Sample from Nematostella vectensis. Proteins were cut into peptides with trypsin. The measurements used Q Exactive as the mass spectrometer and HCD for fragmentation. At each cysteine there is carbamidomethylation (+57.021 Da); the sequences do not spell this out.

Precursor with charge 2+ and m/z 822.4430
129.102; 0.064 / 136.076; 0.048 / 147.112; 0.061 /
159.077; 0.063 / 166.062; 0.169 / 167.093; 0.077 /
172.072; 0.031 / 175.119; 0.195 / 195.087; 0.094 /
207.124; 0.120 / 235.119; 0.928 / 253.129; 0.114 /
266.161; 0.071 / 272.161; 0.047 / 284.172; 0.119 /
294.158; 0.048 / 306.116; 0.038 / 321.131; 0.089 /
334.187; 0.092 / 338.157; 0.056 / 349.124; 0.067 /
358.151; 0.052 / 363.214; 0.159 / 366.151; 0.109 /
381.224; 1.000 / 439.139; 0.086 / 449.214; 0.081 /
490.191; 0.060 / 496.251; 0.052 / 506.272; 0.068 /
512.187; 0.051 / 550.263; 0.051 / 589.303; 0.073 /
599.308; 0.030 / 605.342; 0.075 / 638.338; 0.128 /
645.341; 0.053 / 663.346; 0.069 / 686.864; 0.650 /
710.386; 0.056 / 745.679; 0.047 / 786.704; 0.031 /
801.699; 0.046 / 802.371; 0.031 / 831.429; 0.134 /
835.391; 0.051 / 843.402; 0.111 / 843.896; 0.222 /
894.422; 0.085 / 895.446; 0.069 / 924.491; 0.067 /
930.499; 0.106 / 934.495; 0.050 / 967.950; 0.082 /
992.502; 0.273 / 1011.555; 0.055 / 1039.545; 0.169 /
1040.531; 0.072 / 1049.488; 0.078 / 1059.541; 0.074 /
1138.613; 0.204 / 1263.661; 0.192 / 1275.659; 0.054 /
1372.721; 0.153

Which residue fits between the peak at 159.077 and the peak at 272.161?
Measured gap 113.084 versus residue mass 113.084: a match to leucine or isoleucine (L/I).

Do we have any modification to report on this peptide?
No modifications to list.

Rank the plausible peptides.
1. SAIPHVDTITIDPHK, 0.99

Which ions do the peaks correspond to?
{"147.112": "y1", "284.172": "y2", "381.224": "y3", "496.251": "y4", "710.386": "y6", "1039.545": "y9", "1138.613": "y10", "1275.659": "y11", "638.338": "y11 2+", "1372.721": "y12", "686.864": "y12 2+", "159.077": "b2", "272.161": "b3", "506.272": "b5", "605.342": "b6", "934.495": "b9", "1263.661": "b12", "129.102": "y1-H2O", "266.161": "y2-H2O", "363.214": "y3-H2O", "334.187": "internal PHV", "449.214": "internal PHVD", "550.263": "internal PHVDT", "663.346": "internal PHVDTI"}

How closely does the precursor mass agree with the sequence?
The calculated m/z is 822.4412, so the error is +2.2 ppm.

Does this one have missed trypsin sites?
Missed sites: 0.

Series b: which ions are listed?
b2, b3, b5, b6, b9 and b12.

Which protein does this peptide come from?
Uncharacterized protein (NEMVEDRAFT_v1g70058, A7S7J4), residues 423 to 437 (other genes whose proteins hold it: 2).